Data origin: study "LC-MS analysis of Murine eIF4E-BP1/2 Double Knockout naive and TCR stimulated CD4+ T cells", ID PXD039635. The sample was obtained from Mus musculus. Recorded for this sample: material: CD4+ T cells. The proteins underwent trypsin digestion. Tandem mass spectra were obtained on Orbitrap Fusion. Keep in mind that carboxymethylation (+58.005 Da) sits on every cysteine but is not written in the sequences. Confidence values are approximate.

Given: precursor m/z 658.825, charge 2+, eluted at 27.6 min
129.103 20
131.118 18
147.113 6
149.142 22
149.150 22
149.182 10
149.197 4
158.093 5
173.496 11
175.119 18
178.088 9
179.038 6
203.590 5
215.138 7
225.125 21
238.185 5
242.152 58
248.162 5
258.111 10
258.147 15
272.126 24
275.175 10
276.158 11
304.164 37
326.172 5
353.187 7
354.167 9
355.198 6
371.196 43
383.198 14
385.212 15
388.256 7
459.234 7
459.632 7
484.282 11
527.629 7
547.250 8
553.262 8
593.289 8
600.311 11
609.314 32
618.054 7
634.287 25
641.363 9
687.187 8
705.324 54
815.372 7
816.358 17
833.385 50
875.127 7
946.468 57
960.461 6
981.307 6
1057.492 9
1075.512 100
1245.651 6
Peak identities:
mz,ion
175.119,y1
304.164,y2
547.250,y4
634.287,y5
705.324,y6
833.385,y7
946.468,y8
1075.512,y9
242.152,b2
371.196,b3
484.282,b4
158.093,y1-17
815.372,y7-18
816.358,y7-17
1057.492,y9-18
593.289,y10-18^2
225.125,b2-17
353.187,b3-18
354.167,b3-17
258.111,internal-QE
Peptide candidates: {"IQELQASQDER": 0.99}
Modifications: none
Formula: C53H89N17O22
Matched intensity: 60%
Bonds covered: 8 of 10
Species: Mus musculus